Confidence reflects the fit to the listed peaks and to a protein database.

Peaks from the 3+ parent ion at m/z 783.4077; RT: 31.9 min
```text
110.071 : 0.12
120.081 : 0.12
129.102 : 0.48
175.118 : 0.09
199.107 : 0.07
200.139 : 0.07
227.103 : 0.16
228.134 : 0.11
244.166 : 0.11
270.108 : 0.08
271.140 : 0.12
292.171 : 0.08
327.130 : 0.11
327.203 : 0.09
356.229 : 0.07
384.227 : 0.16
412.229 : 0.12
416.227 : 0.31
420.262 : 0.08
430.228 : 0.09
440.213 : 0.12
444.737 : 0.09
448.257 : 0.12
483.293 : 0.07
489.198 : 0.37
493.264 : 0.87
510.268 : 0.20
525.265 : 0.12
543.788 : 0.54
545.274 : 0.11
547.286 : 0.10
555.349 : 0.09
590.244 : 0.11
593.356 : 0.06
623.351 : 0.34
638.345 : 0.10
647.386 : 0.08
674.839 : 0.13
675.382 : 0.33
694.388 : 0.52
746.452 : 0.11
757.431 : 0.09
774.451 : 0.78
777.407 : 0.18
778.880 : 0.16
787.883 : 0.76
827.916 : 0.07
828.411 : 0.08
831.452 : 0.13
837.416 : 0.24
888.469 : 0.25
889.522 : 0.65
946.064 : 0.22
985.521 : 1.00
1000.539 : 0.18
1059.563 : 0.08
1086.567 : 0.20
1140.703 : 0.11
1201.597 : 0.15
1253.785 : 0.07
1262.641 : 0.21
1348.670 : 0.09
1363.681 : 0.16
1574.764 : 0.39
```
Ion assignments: imm. H (110.07), imm. F (120.08), y1 (175.12), internal TP (199.11), internal NI-CO (200.14), internal PE (227.10), internal NI (228.13), internal GVN (271.14), internal VNI (327.20), y7^2 (416.23), a4 (420.26), y8^2 (444.74), b4 (448.26), internal PEFD (489.20), y9^2 (493.26), y4 (510.27), y10^2 (543.79), b5-NH3 (545.27), internal PEFDT (590.24), y5 (623.35), a6 (647.39), y12^2 (674.84), b6 (675.38), y6 (694.39), a7 (746.45), b7-NH3 (757.43), b7 (774.45), prec-H2O^3 (777.41), y14-H2O^2 (778.88), y14^2 (787.88), b15^2 (827.92), y15-H2O^2 (828.41), y7 (831.45), y15^2 (837.42), y8 (888.47), y9 (985.52), b9 (1000.54), y10 (1086.57), y11 (1201.60), b11 (1262.64), y12 (1348.67), b12 (1363.68), y14 (1574.76)
Suggested sequence: KYGVNIVPEFDTPGHALSFTR (prob. 99%)
Modifications: none; Error: +2.2 ppm; Bond coverage: 13 of 20; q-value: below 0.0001; Protein match: Beta-hexosaminidase Amuc_2136 (Amuc_2136, B2UPR7); Protein positions: 330-350

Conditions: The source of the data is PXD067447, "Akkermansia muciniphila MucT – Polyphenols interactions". The sample was taken from Akkermansia muciniphila ATCC BAA-835. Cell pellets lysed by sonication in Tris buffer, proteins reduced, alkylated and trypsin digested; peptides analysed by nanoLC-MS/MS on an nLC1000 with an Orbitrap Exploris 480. Recorded for this sample: strain: MucT (ATCC BAA-835); material: cells; medium: basal medium; treatment: vehicle control; time: 21 h. Protease: trypsin. The instrument was Orbitrap Exploris 480, and the fragmentation method was HCD.